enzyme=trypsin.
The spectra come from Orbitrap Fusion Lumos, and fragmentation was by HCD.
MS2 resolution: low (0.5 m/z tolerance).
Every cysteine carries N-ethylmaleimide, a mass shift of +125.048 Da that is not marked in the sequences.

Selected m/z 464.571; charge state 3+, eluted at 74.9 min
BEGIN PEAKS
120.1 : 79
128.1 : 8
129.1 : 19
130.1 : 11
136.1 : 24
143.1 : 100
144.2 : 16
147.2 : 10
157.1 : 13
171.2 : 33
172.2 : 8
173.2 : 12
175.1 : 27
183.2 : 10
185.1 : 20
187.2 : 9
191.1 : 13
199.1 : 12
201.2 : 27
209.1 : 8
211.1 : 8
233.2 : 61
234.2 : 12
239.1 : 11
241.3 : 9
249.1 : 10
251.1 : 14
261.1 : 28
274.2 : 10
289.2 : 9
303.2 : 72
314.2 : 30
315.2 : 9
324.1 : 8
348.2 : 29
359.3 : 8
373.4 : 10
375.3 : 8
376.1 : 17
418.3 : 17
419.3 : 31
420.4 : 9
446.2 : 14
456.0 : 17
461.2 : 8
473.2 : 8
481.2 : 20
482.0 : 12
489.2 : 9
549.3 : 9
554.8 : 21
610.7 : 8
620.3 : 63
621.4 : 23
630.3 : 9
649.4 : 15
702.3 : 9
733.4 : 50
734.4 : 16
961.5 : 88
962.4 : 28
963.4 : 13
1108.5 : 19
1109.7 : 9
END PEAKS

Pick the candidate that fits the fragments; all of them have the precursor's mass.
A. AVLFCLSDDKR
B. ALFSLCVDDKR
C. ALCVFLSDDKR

A, that is, AVLFCLSDDKR.

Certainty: secure
Explained peaks: 120.1 imm. F, 143.1 a2, 157.1 y1-H2O, 171.2 b2, 175.1 y1, 303.2 y2, 418.3 y3, 473.2 y7-NH3 2+, 481.2 y7 2+, 554.8 y8 2+, 620.3 y5, 621.4 y5 isotope, 733.4 y6, 734.4 y6 isotope, 961.5 y7, 962.4 y7 isotope, 1108.5 y8, 1109.7 y8 isotope